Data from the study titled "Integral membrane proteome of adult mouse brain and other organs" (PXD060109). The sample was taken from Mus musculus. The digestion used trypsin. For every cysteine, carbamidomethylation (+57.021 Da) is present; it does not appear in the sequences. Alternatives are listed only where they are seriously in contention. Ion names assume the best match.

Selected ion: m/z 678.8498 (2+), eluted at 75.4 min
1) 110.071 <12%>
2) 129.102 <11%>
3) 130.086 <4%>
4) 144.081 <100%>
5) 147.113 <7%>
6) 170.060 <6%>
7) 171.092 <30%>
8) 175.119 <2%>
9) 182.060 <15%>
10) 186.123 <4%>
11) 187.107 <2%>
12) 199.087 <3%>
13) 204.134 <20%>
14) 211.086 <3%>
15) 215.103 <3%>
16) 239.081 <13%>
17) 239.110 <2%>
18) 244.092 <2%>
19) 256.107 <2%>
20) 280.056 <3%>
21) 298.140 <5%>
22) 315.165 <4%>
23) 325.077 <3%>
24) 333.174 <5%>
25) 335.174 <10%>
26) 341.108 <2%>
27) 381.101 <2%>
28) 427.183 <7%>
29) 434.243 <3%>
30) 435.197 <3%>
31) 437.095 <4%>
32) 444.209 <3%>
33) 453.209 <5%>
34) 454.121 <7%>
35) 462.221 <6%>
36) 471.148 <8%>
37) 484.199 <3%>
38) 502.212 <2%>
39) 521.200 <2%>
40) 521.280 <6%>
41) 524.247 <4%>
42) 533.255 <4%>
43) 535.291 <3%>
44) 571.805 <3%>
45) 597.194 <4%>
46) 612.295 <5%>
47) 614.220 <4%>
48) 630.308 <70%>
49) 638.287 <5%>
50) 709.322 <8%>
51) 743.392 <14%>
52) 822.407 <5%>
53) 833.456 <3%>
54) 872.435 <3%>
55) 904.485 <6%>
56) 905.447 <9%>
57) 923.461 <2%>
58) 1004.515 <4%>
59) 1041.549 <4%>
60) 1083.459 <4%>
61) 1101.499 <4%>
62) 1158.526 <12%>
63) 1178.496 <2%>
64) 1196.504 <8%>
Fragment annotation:
147.113 → y1 +K
204.134 → y2 +G
335.174 → y3 +M
434.243 → y4 +V
535.291 → y5 +T
833.456 → y8 +NAL
904.485 → y9 +A
1041.549 → y10 +H
521.280 → y10(2+)
571.805 → y11(2+) +T
215.103 → b2 +[Formyl]-SV
453.209 → b4 +TH
524.247 → b5 +A
638.287 → b6 +N
709.322 → b7 +A
822.407 → b8 +L
923.461 → b9 +T
129.102 → y1-H2O
130.086 → y1-NH3
186.123 → y2-H2O
298.140 → b3-H2O
435.197 → b4-H2O
905.447 → b9-H2O
1004.515 → b10-H2O
187.107 → a2
110.071 → Imm-H
Plausible peptides:
#1 [Formyl]-SVTHANALTVMGK, probability 0.50
#2 S[Formyl]VTHANALTVMGK, probability 0.35
#3 none of these, probability 0.15
Source protein: Band 3 anion transport protein (Slc4a1, P04919); Protein positions: 749-761; Precursor neutral mass: 1355.685 Da